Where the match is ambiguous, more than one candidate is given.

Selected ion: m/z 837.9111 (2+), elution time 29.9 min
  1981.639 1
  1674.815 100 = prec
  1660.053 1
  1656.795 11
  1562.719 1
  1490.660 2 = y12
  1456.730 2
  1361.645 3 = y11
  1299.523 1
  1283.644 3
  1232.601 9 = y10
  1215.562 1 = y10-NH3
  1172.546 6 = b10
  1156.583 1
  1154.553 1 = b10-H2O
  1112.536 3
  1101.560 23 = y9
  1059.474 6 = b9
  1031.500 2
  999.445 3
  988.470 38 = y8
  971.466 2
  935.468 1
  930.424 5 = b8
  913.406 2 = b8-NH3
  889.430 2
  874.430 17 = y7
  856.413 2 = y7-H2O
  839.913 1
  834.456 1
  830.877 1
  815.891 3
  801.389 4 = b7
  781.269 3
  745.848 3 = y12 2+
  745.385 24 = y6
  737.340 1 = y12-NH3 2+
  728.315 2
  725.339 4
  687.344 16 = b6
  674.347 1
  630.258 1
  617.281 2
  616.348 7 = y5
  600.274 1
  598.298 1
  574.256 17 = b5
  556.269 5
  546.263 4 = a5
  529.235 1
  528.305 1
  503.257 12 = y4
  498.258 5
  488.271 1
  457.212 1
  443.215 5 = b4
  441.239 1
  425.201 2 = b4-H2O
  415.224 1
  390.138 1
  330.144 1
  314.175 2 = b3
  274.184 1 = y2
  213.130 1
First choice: LAEEMINEEINDVR
Confidence: very strong
Lower-ranked matches: none close
Mods: none
Elemental formula: C69H115N19O27S
Calculated monoisotopic mass: 1673.7931 Da
Error: +8.7 ppm
Bonds covered: 10 of 13
Protein match: Uncharacterized protein (AM587_10001612, W2MAG5)
Organism: Phytophthora nicotianae
Order taken from the database: L1-A2, N11-D12, V13-R14

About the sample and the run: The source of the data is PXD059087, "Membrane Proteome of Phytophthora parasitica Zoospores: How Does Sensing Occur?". The sample originates from Phytophthora nicotianae. The sample: material: zoospore flagella membrane fraction; time: zoospore stage; medium: V8 liquid medium, then 2% water agar for 7 days, zoospores released in water; extract: membrane-enriched (Mem-PER), SDS-PAGE gel band in-gel tryptic digest. For digestion, trypsin was used. The instrument was timsTOF Pro.